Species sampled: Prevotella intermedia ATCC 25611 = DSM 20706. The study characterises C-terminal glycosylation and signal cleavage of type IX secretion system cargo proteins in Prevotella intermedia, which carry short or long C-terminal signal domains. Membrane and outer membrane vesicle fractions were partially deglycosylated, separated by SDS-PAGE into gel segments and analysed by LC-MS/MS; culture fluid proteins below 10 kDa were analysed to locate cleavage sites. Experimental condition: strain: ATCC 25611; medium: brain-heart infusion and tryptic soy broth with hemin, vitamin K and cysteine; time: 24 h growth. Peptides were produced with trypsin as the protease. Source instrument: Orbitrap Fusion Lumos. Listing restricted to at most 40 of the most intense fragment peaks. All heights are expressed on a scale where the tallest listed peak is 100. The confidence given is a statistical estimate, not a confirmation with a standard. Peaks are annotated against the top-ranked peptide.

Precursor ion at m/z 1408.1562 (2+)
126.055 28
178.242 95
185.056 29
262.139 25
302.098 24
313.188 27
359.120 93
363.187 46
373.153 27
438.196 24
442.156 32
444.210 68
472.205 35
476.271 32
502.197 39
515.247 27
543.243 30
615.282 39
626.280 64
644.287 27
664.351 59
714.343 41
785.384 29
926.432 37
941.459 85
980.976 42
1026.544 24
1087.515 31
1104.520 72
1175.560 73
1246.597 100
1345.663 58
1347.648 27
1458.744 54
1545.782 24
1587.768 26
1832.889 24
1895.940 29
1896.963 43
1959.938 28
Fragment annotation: 262.139 -> y2 +DK | 363.187 -> y3 +T | 476.271 -> y4 +L | 664.351 -> y6 +ST | 941.459 -> y8 +NY | 1104.520 -> y9 +Y | 1175.560 -> y10 +A | 1246.597 -> y11 +A | 1345.663 -> y12 +V | 1458.744 -> y13 +L | 1959.938 -> y18 | 302.098 -> b3 +N(deam)DA | 359.120 -> b4 +G | 472.205 -> b5 +I | 543.243 -> b6 +A | 644.287 -> b7 +T | 1895.940 -> y18-CH4SO | 626.280 -> b7-H2O | 444.210 -> a5 | 515.247 -> a6 | 313.188 -> AGIA internal | 373.153 -> PGAM(ox) internal | 438.196 -> PDPGA internal | 502.197 -> PGAM(ox)E internal | 615.282 -> PGAM(ox)EL internal
Top candidate: N(deam)DAGIATPDPGAM(ox)ELVAAYNYSTLTDK
Estimated confidence: weak
Not ruled out: N(deam)DAGIATPDP(ox)GAMELVAAYNYSTLTDK (weak)
The doubt is over which residue is modified.
Neutral mass: 2814.298 Da